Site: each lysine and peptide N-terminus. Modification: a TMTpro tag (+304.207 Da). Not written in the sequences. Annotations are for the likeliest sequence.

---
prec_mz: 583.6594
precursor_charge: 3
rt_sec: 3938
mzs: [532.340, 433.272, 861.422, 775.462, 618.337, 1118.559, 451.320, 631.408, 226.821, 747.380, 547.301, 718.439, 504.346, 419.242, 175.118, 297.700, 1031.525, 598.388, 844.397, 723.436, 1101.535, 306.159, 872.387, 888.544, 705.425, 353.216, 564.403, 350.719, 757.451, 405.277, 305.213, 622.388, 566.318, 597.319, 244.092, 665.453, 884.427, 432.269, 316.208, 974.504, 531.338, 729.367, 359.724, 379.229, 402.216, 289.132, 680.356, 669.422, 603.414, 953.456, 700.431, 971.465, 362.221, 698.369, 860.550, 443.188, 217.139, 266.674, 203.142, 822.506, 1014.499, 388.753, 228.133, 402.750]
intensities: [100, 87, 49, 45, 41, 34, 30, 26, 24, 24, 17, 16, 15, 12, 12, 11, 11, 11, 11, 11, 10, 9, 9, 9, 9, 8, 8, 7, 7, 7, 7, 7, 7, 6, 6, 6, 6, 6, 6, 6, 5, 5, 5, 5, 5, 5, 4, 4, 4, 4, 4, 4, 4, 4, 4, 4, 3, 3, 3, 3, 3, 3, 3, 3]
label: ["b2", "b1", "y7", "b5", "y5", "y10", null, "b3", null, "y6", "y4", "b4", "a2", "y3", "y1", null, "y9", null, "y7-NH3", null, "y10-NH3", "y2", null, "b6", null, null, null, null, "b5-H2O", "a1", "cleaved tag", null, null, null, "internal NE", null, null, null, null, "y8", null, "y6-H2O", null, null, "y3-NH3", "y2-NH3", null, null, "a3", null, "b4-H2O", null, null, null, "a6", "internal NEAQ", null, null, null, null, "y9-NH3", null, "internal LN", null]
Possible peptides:
- QVVSGLNEAQLMR, confident
Mods: only the fixed ones | Molecular formula: C68[13C]7H130N20[15N]2O23S | Matched intensity: 72% | Neutral mass: 1747.956 Da | Order taken from the database: none

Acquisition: The digestion used trypsin. MS used: Orbitrap Fusion Lumos.